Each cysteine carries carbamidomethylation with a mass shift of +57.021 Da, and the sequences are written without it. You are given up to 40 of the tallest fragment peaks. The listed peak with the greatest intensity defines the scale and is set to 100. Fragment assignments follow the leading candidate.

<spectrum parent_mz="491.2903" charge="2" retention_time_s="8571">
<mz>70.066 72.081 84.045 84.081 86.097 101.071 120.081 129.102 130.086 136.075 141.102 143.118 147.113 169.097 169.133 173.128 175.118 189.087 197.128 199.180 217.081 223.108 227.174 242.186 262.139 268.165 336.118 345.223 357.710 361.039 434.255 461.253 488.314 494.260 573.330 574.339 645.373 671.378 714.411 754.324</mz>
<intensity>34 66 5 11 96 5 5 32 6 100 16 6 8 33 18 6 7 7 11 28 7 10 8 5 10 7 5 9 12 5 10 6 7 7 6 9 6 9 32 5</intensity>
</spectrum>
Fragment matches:
- y1 +R, 175.118
- y4 +VTL, 488.314
- y6 +PE, 714.411
- y6(2+), 357.710
- b2 +AP, 169.097
- b3 +V, 268.165
- b5 +PE, 494.260
- a2, 141.102
- PV-CO internal, 169.133
- PV internal, 197.128
- immonium P, 70.066
- immonium V, 72.081
- immonium E-H2O, 84.045
- immonium L/I, 86.097
Call: APVPEVTLR [near certain]
Modifications: none
Intensity explained: 52%
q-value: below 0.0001
Protein: C2 NT-type domain-containing protein (TRIADDRAFT_63641, B3RNT5)
Position in protein: 147-155

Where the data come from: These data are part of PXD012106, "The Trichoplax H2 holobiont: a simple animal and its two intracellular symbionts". Sampled organism(s): Trichoplax sp. H2. Experimental condition: material: whole animals. Digest: trypsin. Fragmentation: HCD; instrument: Q Exactive.